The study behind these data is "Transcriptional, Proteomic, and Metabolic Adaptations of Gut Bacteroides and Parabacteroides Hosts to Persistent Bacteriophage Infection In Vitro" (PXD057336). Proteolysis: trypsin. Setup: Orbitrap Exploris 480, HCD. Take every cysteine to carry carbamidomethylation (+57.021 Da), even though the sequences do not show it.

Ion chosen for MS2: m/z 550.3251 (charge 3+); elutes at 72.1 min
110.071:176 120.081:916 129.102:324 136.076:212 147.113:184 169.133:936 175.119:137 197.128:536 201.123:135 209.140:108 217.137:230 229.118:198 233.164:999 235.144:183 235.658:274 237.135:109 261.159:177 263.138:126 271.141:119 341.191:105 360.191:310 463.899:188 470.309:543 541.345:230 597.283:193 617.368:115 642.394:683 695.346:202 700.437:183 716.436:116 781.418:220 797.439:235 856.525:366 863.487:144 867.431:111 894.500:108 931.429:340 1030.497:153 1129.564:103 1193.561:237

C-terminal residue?
R = arginine.

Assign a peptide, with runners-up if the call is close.
1. LDLPKETPITAPVVR: 0.99

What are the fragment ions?
* 175.119 = y1
* 201.123 = a2
* 229.118 = b2
* 235.658 = y4^2
* 470.309 = y4
* 541.345 = y5
* 642.394 = y6
* 797.439 = b7
* 894.500 = b8
Likely co-fragmented peptide: FIPVYVTENM[+15.9949]VGHK/3 at m/z 550.62, with y1 147.113, b2 261.159, y3 341.191, y8 931.429, y9 1030.497, y10 1193.561